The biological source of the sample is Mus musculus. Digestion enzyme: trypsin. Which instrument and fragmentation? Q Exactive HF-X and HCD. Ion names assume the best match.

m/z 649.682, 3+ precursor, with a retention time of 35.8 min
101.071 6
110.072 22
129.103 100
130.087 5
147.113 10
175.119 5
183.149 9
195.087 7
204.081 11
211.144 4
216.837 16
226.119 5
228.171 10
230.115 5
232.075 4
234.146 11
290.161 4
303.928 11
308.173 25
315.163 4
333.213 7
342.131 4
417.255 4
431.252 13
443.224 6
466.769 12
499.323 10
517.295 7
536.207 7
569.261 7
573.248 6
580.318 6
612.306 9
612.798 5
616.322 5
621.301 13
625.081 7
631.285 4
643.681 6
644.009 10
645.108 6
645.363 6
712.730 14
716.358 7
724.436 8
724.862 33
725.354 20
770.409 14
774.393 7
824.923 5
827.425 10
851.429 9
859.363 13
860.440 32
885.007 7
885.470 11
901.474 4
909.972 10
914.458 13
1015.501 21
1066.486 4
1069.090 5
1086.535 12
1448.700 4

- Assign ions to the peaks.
  - 147.11: y1 +K
- 234.15: y2 +S
- 333.21: y3 +V
- 616.32: y6 +PAD
- 770.41: y8 +PG
- 827.43: y9 +G
- 914.46: y10 +S
- 1015.50: y11 +T
- 1086.54: y12 +A
- 612.31: y13^2+ +H
- 1448.70: y15 +PQ
- 724.86: y15^2+
- 774.39: y16^2+ +V
- 824.92: y17^2+ +T
- 860.44: y18^2+ +A
- 909.97: y19^2+ +V
- 228.17: b2 +KV
- 499.32: b5 +ATV
- 724.44: b7 +PQ
- 431.25: b8^2+ +H
- 466.77: b9^2+ +A
- 517.30: b10^2+ +T
- 129.10: y1-H2O
- 130.09: y1-NH3
- 716.36: y15-NH3^2+
- 851.43: y18-H2O^2+
- 901.47: y19-NH3^2+
- 211.14: b2-NH3
- 580.32: b12-H2O^2+
- 643.68: precursor-H2O^3+
- 644.01: precursor-NH3^3+
- 226.12: PQ internal
- 101.07: imm Q
- 110.07: imm H

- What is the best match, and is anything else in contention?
  1) KVATVPQHATSGPGPADVSK	99%

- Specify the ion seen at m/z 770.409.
  For m/z 770.409, the assignment is y8: the last 8 residues (PGPADVSK), charge 1+.